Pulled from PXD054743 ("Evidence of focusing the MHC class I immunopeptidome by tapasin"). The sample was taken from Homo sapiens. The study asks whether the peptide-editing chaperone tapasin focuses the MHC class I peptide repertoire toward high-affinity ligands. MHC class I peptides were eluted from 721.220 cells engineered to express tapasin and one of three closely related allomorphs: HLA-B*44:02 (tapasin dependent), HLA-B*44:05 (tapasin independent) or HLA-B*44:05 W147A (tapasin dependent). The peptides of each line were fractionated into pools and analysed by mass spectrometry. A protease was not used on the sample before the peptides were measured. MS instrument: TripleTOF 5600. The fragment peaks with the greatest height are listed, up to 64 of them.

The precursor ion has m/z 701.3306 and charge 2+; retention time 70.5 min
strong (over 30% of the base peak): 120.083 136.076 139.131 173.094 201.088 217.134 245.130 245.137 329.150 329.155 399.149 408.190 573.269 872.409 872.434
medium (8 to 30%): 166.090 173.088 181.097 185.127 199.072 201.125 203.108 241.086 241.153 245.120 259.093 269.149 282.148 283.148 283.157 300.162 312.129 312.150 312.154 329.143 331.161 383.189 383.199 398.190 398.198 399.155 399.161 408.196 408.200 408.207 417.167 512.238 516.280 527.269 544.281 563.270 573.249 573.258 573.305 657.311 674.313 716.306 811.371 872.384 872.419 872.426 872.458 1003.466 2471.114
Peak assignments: 120.083 immonium F; 136.076 immonium Y; 166.090 y1; 173.094 a2; 201.088 b2; 312.129 b3-H2O; 329.150 y2; 399.149 b4-H2O; 408.190 int. PFY; 417.167 b4; 512.238 b5-H2O; 544.281 int. PTTPF; 573.269 y4; 674.313 y5; 811.371 b8-H2O; 872.419 y7
Peptide: AEESLPTTPFYF
Match probability: 99%
Chemical formula: C67H92N12O21 | Share of listed intensity explained: 39% | Species: Homo sapiens | Measured neutral mass: 1400.647 Da | Order not shown by the fragments: A1-E2, E3-S4, P6-T7, P9-F10